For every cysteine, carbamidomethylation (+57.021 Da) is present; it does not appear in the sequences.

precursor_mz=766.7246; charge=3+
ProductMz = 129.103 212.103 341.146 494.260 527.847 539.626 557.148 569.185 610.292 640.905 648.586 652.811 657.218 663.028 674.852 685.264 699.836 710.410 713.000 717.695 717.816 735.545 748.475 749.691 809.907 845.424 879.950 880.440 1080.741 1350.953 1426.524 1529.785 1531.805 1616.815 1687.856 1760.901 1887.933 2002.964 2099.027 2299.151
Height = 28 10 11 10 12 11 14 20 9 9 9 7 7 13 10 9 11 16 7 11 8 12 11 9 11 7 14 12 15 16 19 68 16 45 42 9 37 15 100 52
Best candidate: AKPNEAASPYPQQQTRPTSAR, 90%
Mods: none; Precursor error: +0.3 ppm; Matched intensity: 43%; Backbone bonds with an ion: 6 of 20; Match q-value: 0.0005; Protein match: C3H1-type domain-containing protein (Tb09.211.1070, Q38E49); Protein positions: 928-948; Species: Trypanosoma brucei; Residues whose order the peaks leave open: A1-K2, P3-N4, P9-R21
Peak labels:
2099.027  y19
1529.785  y13
1616.815  y14
1687.856  y15
1887.933  y17
879.950  y16(2+)
341.146  int. PNE
212.103  int. PN

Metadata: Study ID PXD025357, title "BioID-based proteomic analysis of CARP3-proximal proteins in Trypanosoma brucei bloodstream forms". The sample originates from Trypanosoma brucei. Recorded for this sample: material: cells; time: bloodstream form. The proteins had been digested by trypsin. These spectra were measured on Q Exactive. These are deconvoluted peaks, so an ion of higher charge, the precursor included, can appear at its 1+ m/z.